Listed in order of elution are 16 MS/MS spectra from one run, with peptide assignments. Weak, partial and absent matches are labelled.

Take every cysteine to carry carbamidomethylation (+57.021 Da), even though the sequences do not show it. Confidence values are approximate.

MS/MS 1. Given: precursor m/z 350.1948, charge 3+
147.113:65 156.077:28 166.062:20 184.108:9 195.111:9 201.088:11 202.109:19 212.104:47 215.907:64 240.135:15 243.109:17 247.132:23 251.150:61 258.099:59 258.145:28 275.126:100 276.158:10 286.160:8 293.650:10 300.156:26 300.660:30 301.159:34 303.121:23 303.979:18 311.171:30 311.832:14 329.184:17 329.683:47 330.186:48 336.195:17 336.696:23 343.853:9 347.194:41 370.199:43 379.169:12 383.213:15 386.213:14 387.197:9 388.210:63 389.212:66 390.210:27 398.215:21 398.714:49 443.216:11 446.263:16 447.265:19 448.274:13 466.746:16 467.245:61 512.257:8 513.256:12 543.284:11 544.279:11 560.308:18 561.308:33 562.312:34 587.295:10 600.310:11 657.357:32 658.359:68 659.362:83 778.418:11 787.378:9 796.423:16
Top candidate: none found
Measured neutral mass: 1047.563 Da

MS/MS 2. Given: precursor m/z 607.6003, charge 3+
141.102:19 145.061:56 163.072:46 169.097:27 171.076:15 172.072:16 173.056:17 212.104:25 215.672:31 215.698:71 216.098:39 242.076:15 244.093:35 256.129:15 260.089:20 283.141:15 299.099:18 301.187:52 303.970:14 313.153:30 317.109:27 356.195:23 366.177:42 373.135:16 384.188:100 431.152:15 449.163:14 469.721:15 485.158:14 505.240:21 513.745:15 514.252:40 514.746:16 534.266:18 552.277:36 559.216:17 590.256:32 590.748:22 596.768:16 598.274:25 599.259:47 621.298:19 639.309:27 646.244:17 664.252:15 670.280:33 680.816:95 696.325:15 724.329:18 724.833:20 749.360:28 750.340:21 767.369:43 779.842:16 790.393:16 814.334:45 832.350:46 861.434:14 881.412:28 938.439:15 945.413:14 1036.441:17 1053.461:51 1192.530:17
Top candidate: no peptide assigned
Measured neutral mass: 1819.779 Da

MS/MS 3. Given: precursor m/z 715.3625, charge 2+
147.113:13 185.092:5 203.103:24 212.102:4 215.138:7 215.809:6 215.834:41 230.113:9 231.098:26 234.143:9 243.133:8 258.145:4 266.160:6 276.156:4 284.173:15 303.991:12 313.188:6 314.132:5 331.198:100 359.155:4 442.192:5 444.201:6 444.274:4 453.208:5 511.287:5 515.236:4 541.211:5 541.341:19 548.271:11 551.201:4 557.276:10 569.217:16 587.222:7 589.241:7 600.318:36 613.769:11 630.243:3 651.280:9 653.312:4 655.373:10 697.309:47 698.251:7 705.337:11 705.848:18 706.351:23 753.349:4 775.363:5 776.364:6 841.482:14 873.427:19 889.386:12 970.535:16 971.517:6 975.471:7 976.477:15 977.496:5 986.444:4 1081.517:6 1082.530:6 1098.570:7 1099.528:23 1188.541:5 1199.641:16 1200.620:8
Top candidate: unidentified
Measured neutral mass: 1428.710 Da

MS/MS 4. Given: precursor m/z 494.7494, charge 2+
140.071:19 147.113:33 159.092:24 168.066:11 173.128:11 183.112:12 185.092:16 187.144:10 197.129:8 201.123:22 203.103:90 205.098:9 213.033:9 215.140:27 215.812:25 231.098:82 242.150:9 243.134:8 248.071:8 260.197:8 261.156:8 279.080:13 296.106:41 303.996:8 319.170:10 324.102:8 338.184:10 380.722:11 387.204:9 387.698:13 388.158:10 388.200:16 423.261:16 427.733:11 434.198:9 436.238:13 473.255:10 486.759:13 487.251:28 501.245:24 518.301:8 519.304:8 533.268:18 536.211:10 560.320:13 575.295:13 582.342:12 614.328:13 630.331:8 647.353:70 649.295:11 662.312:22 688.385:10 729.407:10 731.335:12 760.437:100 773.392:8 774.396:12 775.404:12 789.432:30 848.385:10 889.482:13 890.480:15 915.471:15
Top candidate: unidentified
Measured neutral mass: 987.484 Da
Some peaks fit a peptide that may have been co-isolated: AAWEVDSGR, 2+, precursor 495.74. Ions: y(3) 319.170, y(4) 434.198, y(5) 533.268, y(6) 662.312, y(7) 848.385

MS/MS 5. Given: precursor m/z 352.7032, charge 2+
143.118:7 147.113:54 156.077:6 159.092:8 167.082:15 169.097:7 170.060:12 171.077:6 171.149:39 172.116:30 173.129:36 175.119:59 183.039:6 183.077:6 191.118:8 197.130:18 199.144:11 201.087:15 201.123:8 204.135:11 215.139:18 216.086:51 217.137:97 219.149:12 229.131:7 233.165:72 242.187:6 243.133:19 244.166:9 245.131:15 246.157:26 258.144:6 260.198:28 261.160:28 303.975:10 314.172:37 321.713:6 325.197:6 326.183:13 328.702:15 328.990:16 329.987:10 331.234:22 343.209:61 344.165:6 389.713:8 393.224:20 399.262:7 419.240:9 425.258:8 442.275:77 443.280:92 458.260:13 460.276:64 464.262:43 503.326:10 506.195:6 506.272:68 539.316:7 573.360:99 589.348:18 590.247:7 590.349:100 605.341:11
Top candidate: none found
Measured neutral mass: 703.392 Da

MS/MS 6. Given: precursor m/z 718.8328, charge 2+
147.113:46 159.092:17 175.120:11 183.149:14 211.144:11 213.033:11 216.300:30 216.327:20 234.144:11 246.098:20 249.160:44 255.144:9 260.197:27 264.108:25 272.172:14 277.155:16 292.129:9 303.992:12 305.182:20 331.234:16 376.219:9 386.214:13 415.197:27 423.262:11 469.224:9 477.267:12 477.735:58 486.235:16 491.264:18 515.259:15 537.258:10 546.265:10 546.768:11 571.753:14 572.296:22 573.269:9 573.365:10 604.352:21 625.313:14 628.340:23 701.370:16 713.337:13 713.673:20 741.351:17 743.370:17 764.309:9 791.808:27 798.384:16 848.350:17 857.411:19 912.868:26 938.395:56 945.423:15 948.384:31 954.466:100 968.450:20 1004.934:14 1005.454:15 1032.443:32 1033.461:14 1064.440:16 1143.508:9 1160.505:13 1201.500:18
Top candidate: LYQSM[+15.9949]CSQYLK
Confidence: fairly confident, 90%
Lower-ranked matches: KGCHPNDIENPR (doubtful, 5%)
More than one peptide fits the precursor and some of the fragments.
Measured neutral mass: 1435.651 Da | Order not shown by the fragments: L1-Y2, C6-Q8
Peak labels under the best match:
147.113,y(1)
249.160,a(2)
1032.443,y(8)
260.197,y(2)
968.450,y(8)-CH4SO
798.384,y(6)
277.155,b(2)
945.423,y(7)
571.753,y(9)-H2O²⁺
1160.505,y(9)
423.262,y(3)

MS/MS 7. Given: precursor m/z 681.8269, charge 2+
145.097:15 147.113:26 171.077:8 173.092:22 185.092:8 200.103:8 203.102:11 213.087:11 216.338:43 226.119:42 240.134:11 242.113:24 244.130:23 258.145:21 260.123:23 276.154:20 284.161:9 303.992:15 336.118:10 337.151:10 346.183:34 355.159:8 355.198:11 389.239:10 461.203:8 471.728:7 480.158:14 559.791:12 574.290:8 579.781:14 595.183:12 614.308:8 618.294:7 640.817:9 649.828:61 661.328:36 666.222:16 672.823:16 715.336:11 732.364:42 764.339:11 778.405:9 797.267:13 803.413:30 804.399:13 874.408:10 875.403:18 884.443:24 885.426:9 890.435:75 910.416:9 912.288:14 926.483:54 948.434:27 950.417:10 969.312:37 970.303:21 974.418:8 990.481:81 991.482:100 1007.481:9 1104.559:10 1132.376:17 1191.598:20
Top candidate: unknown
Measured neutral mass: 1361.639 Da
Some peaks fit a peptide that may have been co-isolated: TASLTSAASIDGNR, 2+, precursor 682.34. Ions: b(2) 173.092, b(3) 260.123, y(3) 346.183, y(5) 574.290, y(6) 661.328, y(7) 732.364, y(9) 890.435, y(10) 991.482, y(11) 1104.559, y(12) 1191.598

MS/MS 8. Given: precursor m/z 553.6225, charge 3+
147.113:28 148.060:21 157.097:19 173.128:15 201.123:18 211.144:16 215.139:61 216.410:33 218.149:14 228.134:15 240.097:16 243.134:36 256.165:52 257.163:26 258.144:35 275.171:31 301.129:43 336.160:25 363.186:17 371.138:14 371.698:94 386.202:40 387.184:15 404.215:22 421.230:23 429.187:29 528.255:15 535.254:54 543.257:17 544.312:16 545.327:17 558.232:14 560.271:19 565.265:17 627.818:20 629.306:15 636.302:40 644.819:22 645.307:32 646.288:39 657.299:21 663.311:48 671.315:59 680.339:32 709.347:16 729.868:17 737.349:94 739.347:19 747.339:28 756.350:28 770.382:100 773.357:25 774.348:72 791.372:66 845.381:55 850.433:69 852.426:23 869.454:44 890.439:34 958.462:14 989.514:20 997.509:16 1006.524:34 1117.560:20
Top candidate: none found
Measured neutral mass: 1657.846 Da
Some peaks fit a peptide that may have been co-isolated: LEYHQVVQQMEQK, 3+, precursor 553.94. Ions: y(1) 147.113, b(2) 243.134, y(2) 275.171, y(3) 404.215, y(4) 535.254, b(4) 543.257, y(5) 663.311, b(5) 671.315, b(6) 770.382, y(6) 791.372, b(7) 869.454, y(7) 890.439, y(8) 989.514, b(8) 997.509, y(9) 1117.560

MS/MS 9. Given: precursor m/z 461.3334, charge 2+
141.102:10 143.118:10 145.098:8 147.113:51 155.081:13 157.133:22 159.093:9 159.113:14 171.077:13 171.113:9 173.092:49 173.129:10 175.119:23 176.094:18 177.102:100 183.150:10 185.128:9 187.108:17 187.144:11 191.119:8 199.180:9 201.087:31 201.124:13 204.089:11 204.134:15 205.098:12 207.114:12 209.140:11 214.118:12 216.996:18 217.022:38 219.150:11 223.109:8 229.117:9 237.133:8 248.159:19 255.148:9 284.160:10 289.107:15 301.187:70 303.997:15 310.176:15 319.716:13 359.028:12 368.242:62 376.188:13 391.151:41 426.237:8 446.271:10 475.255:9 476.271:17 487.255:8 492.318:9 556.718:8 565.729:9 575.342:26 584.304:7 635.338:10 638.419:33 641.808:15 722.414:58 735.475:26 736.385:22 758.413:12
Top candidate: unassigned
Measured neutral mass: 920.652 Da

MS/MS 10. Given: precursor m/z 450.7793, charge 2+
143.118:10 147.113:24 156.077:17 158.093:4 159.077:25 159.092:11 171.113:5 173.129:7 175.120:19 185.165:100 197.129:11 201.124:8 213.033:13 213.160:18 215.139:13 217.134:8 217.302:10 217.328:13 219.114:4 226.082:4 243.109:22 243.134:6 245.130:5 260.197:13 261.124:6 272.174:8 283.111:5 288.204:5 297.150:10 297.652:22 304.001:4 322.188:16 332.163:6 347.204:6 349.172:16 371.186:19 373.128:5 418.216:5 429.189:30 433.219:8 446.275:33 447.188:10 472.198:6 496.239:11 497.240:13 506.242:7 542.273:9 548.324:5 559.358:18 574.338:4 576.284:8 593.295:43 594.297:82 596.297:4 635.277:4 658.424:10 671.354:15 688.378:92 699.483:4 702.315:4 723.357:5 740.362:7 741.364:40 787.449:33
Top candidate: ELVLVTAR
Confidence: leaning, 70%
Lower-ranked matches: ELVLTAVR (doubtful, 10%)
More than one peptide fits the precursor and some of the fragments.
Measured neutral mass: 899.544 Da
Peak labels under the best match:
446.275,y(4)
175.120,y(1)
559.358,y(5)
215.139,a(2)
658.424,y(6)
243.134,b(2)
347.204,y(3)
158.093,y(1)-NH3
Looks chimeric with: SAFPFSDK, 2+, precursor 449.72. Ions: y(1) 147.113, b(2) 159.077, y(3) 349.172, y(4) 496.239, y(5) 593.295, y(6) 740.362

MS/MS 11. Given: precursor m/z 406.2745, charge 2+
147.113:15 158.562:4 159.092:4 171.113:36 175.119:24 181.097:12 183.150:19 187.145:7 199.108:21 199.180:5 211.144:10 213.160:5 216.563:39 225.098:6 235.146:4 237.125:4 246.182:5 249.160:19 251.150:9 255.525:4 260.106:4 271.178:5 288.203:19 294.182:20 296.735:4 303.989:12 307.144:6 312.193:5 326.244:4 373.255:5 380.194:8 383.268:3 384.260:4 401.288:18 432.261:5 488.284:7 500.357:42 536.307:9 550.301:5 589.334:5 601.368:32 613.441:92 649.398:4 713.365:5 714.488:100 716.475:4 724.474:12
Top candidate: unassigned
Measured neutral mass: 810.534 Da

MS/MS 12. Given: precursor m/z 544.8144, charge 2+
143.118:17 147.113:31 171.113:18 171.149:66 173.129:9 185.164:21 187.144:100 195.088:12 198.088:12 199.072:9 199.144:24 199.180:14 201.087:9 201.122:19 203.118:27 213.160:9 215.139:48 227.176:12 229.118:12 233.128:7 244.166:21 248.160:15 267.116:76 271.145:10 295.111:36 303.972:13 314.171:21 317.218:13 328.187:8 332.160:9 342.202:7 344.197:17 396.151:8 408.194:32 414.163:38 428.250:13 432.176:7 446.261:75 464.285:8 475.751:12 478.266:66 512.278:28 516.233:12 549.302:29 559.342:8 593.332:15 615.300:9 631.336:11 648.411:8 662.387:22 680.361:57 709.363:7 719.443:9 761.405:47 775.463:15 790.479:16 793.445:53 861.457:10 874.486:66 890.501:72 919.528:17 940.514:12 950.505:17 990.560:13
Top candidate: TLISDIEAVK
Confidence: fairly confident, 90%
Protein: Tetraspanin (TSPAN14, A0A3Q1MHM8) | Species: Bos taurus | Measured neutral mass: 1087.614 Da | Order not shown by the fragments: T1-L2, S4-D5, A8-V9
Peak labels:
187.144,a(2)
446.261,y(4)
874.486,y(8)
215.139,b(2)
761.405,y(7)
147.113,y(1)
314.171,internal IEA
428.250,y(4)-H2O
317.218,y(3)
559.342,y(5)
Looks chimeric with: M[+15.9949]FLSFPTTK, 2+, precursor 544.28. Ions: y(2) 248.160, b(2) 295.111, b(3) 408.194, y(5) 593.332, y(6) 680.361, y(7) 793.445, y(8) 940.514

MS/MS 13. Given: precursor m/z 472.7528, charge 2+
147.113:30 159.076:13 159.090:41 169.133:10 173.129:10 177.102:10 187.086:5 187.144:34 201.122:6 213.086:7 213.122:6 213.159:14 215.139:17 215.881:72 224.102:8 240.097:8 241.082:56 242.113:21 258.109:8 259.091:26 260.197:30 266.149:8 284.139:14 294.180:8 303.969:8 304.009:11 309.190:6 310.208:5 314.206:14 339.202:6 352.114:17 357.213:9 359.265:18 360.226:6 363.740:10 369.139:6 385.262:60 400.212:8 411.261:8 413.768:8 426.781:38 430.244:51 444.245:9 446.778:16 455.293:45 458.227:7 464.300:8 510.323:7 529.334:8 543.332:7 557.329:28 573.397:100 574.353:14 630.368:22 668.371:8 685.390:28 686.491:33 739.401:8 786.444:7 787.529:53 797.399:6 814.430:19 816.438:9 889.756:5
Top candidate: GAWSIPWK
Confidence: fairly confident, 90%
Measured neutral mass: 943.491 Da | Order not shown by the fragments: P6-W7
Peak labels:
430.244,y(3)
159.090,W immonium
147.113,y(1)
630.368,y(5)
816.438,y(6)
444.245,y(7)²⁺
400.212,y(6)-NH3²⁺
543.332,y(4)

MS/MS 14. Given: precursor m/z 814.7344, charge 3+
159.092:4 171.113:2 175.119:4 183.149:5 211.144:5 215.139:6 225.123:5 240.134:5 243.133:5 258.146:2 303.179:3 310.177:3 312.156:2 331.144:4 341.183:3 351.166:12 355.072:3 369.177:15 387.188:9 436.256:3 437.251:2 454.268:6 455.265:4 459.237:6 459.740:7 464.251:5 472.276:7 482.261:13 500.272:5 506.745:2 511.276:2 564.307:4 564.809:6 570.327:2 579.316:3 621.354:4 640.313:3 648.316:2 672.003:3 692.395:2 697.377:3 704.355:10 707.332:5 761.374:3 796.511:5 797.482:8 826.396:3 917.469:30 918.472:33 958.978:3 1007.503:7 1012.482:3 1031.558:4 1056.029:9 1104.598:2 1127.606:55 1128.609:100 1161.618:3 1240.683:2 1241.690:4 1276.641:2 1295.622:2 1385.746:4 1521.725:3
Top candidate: unidentified
Measured neutral mass: 2441.181 Da
Some peaks fit a peptide that may have been co-isolated: ELGSLPLPLSTSEQR, 2+, precursor 813.94. Ions: y(1) 175.119, b(2) 243.133, y(2) 303.179, b(4) 387.188, b(5) 500.272, y(6) 707.332, y(8) 917.469, y(10) 1127.606, y(11) 1240.683

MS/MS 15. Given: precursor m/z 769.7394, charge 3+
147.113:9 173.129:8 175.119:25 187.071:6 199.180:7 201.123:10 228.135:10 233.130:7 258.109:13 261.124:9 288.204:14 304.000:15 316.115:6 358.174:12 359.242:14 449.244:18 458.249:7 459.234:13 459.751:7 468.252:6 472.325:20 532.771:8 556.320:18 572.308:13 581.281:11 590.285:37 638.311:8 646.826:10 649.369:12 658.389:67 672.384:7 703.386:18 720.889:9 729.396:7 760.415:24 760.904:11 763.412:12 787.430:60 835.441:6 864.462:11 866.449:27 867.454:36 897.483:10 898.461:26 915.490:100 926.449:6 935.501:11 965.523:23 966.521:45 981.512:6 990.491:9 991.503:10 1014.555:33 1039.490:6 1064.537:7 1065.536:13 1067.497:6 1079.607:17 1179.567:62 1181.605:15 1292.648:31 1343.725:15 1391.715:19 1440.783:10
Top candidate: not identified
Measured neutral mass: 2306.196 Da
Some peaks fit a peptide that may have been co-isolated: PPYTIVYFPVQGR, 2+, precursor 768.91. Ions: y(1) 175.119, b(3) 358.174, y(5) 556.320, b(5) 572.308, y(6) 703.386, y(7) 866.449, y(8) 965.523, b(8) 981.512

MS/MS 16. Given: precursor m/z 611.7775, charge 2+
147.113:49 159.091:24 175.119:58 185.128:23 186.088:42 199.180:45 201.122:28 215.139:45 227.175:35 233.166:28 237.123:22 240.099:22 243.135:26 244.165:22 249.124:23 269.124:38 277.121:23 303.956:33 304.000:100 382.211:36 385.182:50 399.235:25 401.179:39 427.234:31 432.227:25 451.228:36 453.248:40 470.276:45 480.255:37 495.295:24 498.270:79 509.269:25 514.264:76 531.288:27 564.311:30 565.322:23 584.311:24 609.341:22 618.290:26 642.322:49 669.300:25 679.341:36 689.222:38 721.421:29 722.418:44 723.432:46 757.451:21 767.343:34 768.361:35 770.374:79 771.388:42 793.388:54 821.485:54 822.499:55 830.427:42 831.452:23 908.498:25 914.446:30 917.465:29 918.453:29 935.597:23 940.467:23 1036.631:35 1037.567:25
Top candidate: not identified
Measured neutral mass: 1221.540 Da

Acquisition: The sample derives from Bos taurus. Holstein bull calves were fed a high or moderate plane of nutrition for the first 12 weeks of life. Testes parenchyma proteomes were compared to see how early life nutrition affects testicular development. Sample conditions: material: testes parenchyma. Proteolytic enzyme: trypsin. Recorded with HCD fragmentation (instrument: Q Exactive).